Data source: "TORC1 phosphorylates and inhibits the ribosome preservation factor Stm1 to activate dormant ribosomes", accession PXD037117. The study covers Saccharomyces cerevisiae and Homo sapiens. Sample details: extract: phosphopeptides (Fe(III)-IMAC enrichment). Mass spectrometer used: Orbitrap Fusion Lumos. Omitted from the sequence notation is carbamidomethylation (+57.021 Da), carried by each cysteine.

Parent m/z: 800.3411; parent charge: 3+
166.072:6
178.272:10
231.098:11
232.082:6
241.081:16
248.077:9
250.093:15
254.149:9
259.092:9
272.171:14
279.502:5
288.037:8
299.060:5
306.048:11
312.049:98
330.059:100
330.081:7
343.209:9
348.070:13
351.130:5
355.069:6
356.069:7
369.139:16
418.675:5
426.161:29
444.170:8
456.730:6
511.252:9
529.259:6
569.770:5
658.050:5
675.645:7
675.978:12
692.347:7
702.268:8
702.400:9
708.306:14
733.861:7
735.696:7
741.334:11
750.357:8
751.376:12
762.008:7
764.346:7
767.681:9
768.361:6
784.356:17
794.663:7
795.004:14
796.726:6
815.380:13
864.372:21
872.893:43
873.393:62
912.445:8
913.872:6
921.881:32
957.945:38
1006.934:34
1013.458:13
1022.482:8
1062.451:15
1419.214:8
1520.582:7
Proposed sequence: EEQGIDMDVDEKKS(ph)NEEAPR - 99%
Precursor error: +0.8 ppm
Matched intensity: 48%
Bonds covered: 9 of 19
Order not fixed by the main ion series: M7-D8, V9-E11, K12-E17, P19-R20
Fragment annotation: 231.098 a2 | 241.081 b2-H2O | 259.092 b2 | 272.171 y2 | 343.209 y3 | 369.139 b3-H2O | 426.161 b4-H2O | 444.170 b4 | 456.730 y8-H3PO4^2+ | 569.770 y9^2+ | 692.347 y12-H3PO4^2+ | 741.334 y12^2+ | 767.681 precursor-H3PO4^3+ | 784.356 y7-H3PO4 | 794.663 precursor-NH3^3+ | 795.004 precursor-NH3^3+ iso1 | 815.380 y14-H3PO4^2+ | 864.372 y14^2+ | 872.893 y15-H3PO4^2+ | 873.393 y15-H3PO4^2+ iso1 | 912.445 y8-H3PO4 | 921.881 y15^2+ | 957.945 y17-H3PO4^2+ | 1006.934 y17^2+ | 1062.451 y18-NH3^2+